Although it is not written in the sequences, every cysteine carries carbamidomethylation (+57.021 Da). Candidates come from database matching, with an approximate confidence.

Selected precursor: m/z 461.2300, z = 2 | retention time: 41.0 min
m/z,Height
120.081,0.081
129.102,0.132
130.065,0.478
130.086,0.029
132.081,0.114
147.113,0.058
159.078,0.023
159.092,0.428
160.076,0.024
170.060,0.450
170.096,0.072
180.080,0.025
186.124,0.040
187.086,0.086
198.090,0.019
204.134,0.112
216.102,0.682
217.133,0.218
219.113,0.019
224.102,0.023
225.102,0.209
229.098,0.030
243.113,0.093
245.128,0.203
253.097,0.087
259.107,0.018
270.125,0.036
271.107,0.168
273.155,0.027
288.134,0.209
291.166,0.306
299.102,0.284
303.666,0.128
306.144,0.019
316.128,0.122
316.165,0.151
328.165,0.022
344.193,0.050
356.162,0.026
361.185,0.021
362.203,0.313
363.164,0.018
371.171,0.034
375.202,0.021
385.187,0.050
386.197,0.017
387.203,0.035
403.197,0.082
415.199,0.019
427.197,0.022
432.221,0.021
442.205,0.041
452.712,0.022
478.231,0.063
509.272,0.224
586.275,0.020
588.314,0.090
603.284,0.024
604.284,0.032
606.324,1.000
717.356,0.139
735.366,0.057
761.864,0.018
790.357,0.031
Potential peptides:
#1 WEPFASGK | fairly confident, 90%
PTMs: none
Chemical formula: C44H60N10O12
Theoretical neutral mass: 920.4392 Da
Error: +6.8 ppm
Backbone bonds with an ion: 7 of 7
Protein: Transthyretin (TTR, P02766)
Position in protein: 61-68
Protein's organism: Homo sapiens
Fragment matches: 147.113 is y1, 204.134 is y2, 291.166 is y3, 362.203 is y4, 509.272 is y5, 606.324 is y6, 303.666 is y6 2+, 735.366 is y7, 316.128 is b2, 129.102 is y1-H2O, 130.086 is y1-NH3, 186.124 is y2-H2O, 273.155 is y3-H2O, 344.193 is y4-H2O, 588.314 is y6-H2O, 717.356 is y7-H2O, 288.134 is a2, 385.187 is a3, 452.712 is precursor-NH3 2+, 159.078 is internal-AS, 217.133 is internal-PF-CO, 219.113 is internal-FA, 245.128 is internal-PF, 306.144 is internal-FAS, 316.165 is internal-PFA, 363.164 is internal-FASG, 403.197 is internal-PFAS, 120.081 is immonium F, 159.092 is immonium W

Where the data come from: The sample was sourced from Homo sapiens. For these spectra the fragmentation method was HCD.